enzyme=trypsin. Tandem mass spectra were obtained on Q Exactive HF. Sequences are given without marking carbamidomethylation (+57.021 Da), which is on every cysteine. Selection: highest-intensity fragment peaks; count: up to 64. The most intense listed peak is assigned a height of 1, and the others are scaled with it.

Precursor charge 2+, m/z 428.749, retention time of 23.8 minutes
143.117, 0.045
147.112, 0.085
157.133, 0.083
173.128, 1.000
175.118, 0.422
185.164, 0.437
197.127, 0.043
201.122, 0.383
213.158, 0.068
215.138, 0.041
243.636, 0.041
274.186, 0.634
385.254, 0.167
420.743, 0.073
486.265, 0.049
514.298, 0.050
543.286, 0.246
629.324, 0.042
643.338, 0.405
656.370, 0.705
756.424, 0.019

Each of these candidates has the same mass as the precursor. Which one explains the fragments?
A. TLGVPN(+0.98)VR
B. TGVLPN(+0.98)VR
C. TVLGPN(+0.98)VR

C, that is, TVLGPN(+0.98)VR. Counting the matched b and y ions gives 5 for A, 4 for B and 7 for C.

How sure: 0.99
Annotated peaks:
| m/z | ion |
|---|---|
| 173.13 | a2 |
| 175.12 | y1 |
| 185.16 | internal VL-28 |
| 201.12 | b2 |
| 213.16 | internal VL |
| 243.64 | y4^2 |
| 274.19 | y2 |
| 486.27 | y4 |
| 543.29 | y5 |
| 656.37 | y6 |